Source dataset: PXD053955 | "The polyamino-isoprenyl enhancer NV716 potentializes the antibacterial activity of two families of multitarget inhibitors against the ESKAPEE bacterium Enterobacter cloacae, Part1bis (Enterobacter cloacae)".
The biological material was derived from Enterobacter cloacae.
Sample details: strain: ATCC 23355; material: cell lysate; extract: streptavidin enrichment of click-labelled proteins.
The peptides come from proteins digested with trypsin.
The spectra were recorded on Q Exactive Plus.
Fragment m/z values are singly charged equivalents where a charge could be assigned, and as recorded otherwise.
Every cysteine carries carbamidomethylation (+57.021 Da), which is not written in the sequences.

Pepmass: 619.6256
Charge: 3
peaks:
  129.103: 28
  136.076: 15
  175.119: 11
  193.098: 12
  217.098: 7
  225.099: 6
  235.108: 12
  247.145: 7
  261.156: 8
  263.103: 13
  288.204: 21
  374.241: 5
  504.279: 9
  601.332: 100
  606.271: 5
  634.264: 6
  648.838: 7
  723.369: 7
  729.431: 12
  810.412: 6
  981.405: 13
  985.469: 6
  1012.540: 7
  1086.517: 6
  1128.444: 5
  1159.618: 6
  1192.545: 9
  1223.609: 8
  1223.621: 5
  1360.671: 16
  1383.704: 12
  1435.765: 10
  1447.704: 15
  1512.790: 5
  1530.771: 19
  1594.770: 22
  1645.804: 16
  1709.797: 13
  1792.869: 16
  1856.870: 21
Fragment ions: 601.33 (y5), 1594.77 (y13), 288.20 (y2), 1856.87 (prec), 1530.77 (y13-CH4SO), 1645.80 (y14-CH4SO), 1360.67 (y11), 1447.70 (y12), 263.10 (b2), 1709.80 (y14), 981.41 (b8), 235.11 (a2), 1383.70 (y12-CH4SO), 729.43 (y6), 175.12 (y1), 504.28 (y4), 1192.55 (b10-CH4SO), 1223.61 (y10), 1012.54 (y9-CH4SO), 225.10 (SH internal), 1159.62 (y10-CH4SO), 634.26 (b5), 606.27 (a5), 1128.44 (b9)
ID: FDFSHFEAM[Oxidation]KPSEIR
Confidence: almost certain
Mods: oxidation on M9 | Elemental formula: C84H121N21O25S | Matched intensity: 71% | Neutral mass: 1855.855 Da